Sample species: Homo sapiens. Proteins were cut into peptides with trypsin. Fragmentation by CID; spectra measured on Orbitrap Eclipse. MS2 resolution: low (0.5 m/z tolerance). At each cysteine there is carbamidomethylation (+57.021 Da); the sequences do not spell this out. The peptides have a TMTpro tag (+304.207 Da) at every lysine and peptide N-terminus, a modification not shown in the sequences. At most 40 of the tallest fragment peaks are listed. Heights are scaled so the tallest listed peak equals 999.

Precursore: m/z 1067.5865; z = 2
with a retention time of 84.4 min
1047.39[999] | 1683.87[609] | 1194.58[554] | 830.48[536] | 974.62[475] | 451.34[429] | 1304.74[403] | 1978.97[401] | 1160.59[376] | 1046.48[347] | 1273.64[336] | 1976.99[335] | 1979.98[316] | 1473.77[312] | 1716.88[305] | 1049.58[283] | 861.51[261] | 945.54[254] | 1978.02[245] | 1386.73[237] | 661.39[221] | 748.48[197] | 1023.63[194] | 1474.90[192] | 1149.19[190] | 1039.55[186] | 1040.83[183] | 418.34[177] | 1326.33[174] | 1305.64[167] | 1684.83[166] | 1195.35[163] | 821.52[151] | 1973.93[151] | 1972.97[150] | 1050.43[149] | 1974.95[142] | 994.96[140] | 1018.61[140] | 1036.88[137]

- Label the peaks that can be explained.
  451.34: y1, 830.48: y4, 945.54: y5, 1046.48: y6, 1160.59: y7, 1273.64: y8, 1386.73: y9, 1473.77: y10, 1716.88: y12, 418.34: b1, 661.39: b3, 748.48: b4, 861.51: b5, 974.62: b6, 1304.74: b9, 1683.87: b12, 821.52: y11-18^2, 1305.64: b9 13C, 1474.90: y10 13C, 1684.83: b12 13C

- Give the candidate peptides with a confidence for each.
  LGWSLLNTDTYDK (confident)

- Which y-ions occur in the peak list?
  y1, y4, y5, y6, y7, y8, y9, y10 and y12.

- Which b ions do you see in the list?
  b1, b3, b4, b5, b6, b9 and b12.

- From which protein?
  Cone cGMP-specific 3',5'-cyclic phosphodiesterase subunit alpha' (PDE6C, P51160), residues 429 to 441.